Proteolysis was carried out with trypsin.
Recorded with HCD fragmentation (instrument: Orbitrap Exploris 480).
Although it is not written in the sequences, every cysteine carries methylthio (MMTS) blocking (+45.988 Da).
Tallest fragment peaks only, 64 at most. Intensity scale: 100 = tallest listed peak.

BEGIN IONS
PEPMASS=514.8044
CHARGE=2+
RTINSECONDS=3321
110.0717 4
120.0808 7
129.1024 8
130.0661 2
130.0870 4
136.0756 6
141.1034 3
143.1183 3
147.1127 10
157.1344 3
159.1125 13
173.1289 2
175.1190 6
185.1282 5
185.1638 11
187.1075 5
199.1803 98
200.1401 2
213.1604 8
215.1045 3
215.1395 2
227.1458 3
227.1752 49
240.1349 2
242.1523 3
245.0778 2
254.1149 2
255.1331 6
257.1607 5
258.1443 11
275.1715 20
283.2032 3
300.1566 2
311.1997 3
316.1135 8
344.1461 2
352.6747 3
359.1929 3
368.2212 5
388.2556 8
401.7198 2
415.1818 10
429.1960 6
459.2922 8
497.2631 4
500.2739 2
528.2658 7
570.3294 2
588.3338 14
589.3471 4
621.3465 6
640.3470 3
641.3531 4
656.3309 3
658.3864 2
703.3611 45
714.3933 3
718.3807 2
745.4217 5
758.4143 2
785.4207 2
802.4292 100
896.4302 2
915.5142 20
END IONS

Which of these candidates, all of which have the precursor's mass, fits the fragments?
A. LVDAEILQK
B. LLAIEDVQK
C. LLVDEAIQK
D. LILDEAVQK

Candidate C: LLVDEAIQK. Matched fragment ions of the b and y series: 7 for A, 6 for B, 11 for C and 6 for D.

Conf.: confident, 99%
Annotation: 802.43 is y7+, 199.18 is a2+, 227.18 is b2+, 703.36 is y6+, 275.17 is y2+, 915.51 is y8+, 588.33 is y5+, 258.14 is y2-NH3+, 185.16 is int(LV-CO), 415.18 is int(VDEA), 147.11 is y1+, 129.10 is y1-H2O+, 213.16 is int(LV), 459.29 is y4+, 316.11 is int(DEA), 388.26 is y3+, 429.20 is int(DEAI), 185.13 is int(AI), 257.16 is y2-H2O+, 187.11 is int(VD-CO), 130.09 is y1-NH3+, 641.35 is b6+, 215.10 is int(VD), 157.13 is int(AI-CO), 245.08 is int(DE), 401.72 is y7++, 344.15 is int(VDE), 570.33 is y5-H2O+